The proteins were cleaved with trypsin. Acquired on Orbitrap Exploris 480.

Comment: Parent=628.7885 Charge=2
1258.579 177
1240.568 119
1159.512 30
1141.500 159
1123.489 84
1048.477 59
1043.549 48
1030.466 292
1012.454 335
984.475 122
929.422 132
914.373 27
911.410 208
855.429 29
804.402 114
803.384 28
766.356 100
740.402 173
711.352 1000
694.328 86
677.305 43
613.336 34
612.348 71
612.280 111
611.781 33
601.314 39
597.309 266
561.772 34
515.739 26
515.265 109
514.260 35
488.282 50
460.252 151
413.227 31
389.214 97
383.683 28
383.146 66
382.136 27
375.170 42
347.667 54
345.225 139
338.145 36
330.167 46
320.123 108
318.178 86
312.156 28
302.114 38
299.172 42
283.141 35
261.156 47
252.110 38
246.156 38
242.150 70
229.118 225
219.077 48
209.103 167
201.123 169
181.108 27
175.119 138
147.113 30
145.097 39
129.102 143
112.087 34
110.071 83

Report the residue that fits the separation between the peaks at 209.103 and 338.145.
Delta = 129.042; match: glutamate (E) (residue mass 129.043).

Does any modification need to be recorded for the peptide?
Yes, the peptide bears oxidation on M7.

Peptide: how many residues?
The peptide has 11 residues.

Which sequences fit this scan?
AHEDPTM(+15.99)NVAR (0.99)

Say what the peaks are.
110.071 -> imm H; 112.087 -> imm R-NH3; 175.119 -> y1+; 181.108 -> a2+; 209.103 -> b2+; 246.156 -> y2+; 338.145 -> b3+; 345.225 -> y3+; 515.739 -> y9-H2O++; 740.402 -> y7-CH4SO+; 804.402 -> y7+; 855.429 -> y8-CH4SO+; 984.475 -> y9-CH4SO+; 1030.466 -> y9-H2O+; 1048.477 -> y9+

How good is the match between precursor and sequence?
We calculate m/z 628.7880, so the error is +0.7 ppm.